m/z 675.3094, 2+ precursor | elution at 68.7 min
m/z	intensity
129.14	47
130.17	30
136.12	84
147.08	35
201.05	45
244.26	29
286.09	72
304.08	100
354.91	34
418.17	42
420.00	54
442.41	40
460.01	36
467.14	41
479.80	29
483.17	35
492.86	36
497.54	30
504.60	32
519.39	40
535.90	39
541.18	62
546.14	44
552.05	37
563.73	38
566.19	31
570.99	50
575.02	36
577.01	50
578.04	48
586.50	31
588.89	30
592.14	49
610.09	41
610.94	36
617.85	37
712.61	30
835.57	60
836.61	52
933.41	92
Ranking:
1. TSDIPPEAQS(ph)PK: 99%
PTMs: phosphorylation on S10 | Elemental formula: C54H89N14O24P | Calculated monoisotopic mass: 1348.5912 Da | Share of listed intensity explained: 23% | Protein match: Factor interacting with REF2 (FIR1, P40020) | Protein positions: 538-549 | Neutral mass: 1348.604 Da | Order not shown by the fragments: T1-D3, P5-E7, A8-S10
Annotated peaks: y1-H2O at 129.14 | y1 at 147.08 | y2 at 244.26 | b3-H2O at 286.09 | b3 at 304.08 | y5 at 610.09 | y8 at 933.41

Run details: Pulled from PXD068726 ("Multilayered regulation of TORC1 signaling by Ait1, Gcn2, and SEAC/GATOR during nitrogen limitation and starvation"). Taxon: Saccharomyces cerevisiae. Cleaved with trypsin. For these measurements the instrument was Orbitrap Fusion Lumos. Fragment m/z values are accurate only to about 0.5.